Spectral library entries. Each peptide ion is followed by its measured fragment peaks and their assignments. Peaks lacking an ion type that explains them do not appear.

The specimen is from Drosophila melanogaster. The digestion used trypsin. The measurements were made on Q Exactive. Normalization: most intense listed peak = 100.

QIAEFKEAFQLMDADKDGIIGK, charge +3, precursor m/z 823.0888
214.154,100% = a2;
1162.576,99% = y11;
1031.536,99% = y10;
817.418,92% = precursor-NH3+++;
204.134,79% = y2;
817.082,56% = precursor-H2O+++;
317.217,48% = y3;
1275.661,47% = y12;
916.515,44% = y9;
1113.557,44% = y20++;
242.149,34% = b2;
1013.524,33% = y18++;
487.324,32% = y5;
900.440,30% = b8-NH3;
845.482,28% = y8;
730.443,28% = y7;
811.410,28% = y15++;
201.086,26% = int AE;
425.203,26% = b4-NH3;
296.157,24% = b3-NH3;
602.349,21% = y6;
829.416,21% = b7-NH3;
1047.504,20% = b9-NH3;
939.983,19% = y17++;
1064.532,18% = b9;
476.248,17% = int AEFK;
424.219,16% = b4-H2O;
244.165,16% = y5++;
276.134,16% = int FQ;
442.228,16% = b4;
638.336,16% = y12++;
224.139,16% = b2-H2O;
1144.569,15% = y11-H2O;
276.170,15% = int FK;
571.285,15% = b5-H2O;
187.108,14% = y2-NH3;
1551.784,14% = y14 isotope;
1550.778,13% = y14;
1067.021,13% = b19-H2O++;
572.275,13% = b5-NH3;
581.790,12% = y11++;
1174.588,12% = b10-H2O
ID confidence: 99%

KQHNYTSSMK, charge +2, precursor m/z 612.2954
129.102,100% = y1-H2O;
967.430,55% = y8;
147.113,44% = y1;
830.372,27% = y7;
130.086,22% = y1-NH3;
603.784,20% = precursor-NH3++;
490.245,19% = b4-H2O;
484.218,17% = y8++;
240.134,17% = b2-NH3;
539.244,16% = b9++;
239.150,15% = b2-H2O;
716.328,14% = y6;
257.161,13% = b2;
110.071,13% = Imm-H;
1077.484,13% = b9;
278.152,12% = y2;
104.053,12% = Imm-M;
1095.496,12% = y9;
101.108,10% = a1;
553.259,9% = y5;
452.215,8% = y4;
949.405,8% = y8-H2O;
394.218,7% = b3;
946.430,7% = b8;
365.184,7% = y3;
603.288,7% = precursor-H2O++;
101.071,6% = Imm-Q;
473.717,6% = b8++;
266.123,3% = int QH
ID confidence: 99%

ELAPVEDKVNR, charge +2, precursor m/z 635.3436
478.761,100% = y8++;
956.518,71% = y8;
243.134,34% = b2;
760.384,28% = y6;
215.139,25% = a2;
197.128,13% = int PV;
514.278,12% = y9++;
175.119,11% = y1;
631.354,11% = y5;
626.835,9% = precursor-NH3++;
169.133,9% = int PV-CO;
626.338,9% = precursor-H2O++;
1027.540,9% = y9;
516.324,9% = y4
ID confidence: 99%